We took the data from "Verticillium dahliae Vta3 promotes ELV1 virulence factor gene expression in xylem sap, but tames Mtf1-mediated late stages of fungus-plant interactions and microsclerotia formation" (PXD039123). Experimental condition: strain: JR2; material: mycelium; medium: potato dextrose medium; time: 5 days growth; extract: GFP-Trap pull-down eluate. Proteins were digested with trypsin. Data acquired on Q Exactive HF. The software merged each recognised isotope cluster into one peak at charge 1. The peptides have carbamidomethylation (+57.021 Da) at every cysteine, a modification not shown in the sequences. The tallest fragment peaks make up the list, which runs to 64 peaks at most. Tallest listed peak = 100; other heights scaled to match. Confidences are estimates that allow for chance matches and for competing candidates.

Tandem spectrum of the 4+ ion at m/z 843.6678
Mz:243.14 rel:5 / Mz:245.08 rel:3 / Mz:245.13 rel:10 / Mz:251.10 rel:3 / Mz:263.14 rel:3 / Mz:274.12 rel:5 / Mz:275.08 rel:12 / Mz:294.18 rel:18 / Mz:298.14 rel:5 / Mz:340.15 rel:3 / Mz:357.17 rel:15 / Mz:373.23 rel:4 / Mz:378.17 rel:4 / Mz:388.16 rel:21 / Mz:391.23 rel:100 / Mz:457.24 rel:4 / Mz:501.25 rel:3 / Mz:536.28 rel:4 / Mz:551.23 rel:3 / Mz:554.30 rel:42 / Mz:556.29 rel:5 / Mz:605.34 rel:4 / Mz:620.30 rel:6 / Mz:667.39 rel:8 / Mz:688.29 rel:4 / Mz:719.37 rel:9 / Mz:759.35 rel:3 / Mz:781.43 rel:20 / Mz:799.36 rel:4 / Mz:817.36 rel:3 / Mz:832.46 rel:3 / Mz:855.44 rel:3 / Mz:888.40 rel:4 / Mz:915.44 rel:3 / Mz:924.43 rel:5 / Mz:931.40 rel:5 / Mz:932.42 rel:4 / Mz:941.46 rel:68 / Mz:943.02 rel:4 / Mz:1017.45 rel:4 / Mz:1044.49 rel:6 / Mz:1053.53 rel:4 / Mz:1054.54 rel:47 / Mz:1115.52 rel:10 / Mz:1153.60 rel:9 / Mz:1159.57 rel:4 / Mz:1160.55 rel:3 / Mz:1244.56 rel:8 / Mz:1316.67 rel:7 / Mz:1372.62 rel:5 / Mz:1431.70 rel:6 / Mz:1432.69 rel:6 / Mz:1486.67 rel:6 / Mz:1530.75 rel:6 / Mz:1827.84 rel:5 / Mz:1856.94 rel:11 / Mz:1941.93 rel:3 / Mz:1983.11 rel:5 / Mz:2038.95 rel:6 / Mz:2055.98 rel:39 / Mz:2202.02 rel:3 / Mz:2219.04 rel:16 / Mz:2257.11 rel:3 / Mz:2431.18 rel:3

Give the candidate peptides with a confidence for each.
NLESDEKDLAEQNINKVDYVICNLYPFK
Assignment confidence: secure
Alternative assignments: none close

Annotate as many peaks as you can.
int. NK 243.14
int. DE 245.08
int. PF 245.13
int. YV 263.14
int. IC 274.12
int. CN 275.08
y(2) 294.18
b(3)-NH3 340.15
b(3) 357.17
y(3)-H2O 373.23
int. VDY 378.17
int. ICN 388.16
y(3) 391.23
int. NKVD 457.24
int. ICNL 501.25
y(4)-H2O 536.28
int. CNLY 551.23
y(4) 554.30
y(5) 667.39
y(6) 781.43
y(7)-NH3 924.43
b(8) 931.40
y(7) 941.46
b(9) 1044.49
y(8) 1054.54
b(10) 1115.52
y(9) 1153.60
b(20)++ 1159.57
b(11) 1244.56
y(10) 1316.67
b(12) 1372.62
y(11) 1431.70
b(13) 1486.67
y(12) 1530.75
b(18)-NH3 2038.95
b(18) 2055.98
b(19)-NH3 2202.02
b(19) 2219.04
y(18) 2257.11
b(21) 2431.18

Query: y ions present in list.
y2, y3, y4, y5, y6, y7, y8, y9, y10, y11, y12 and y18.

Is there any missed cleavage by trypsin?
Yes, 2: after K7 and K16.

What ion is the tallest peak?
The ion observed at m/z 391.23 is y(3). It represents the last 3 residues (PFK), charge 1+.

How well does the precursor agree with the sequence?
The deviation from the calculated m/z of 843.6671 is +0.9 ppm.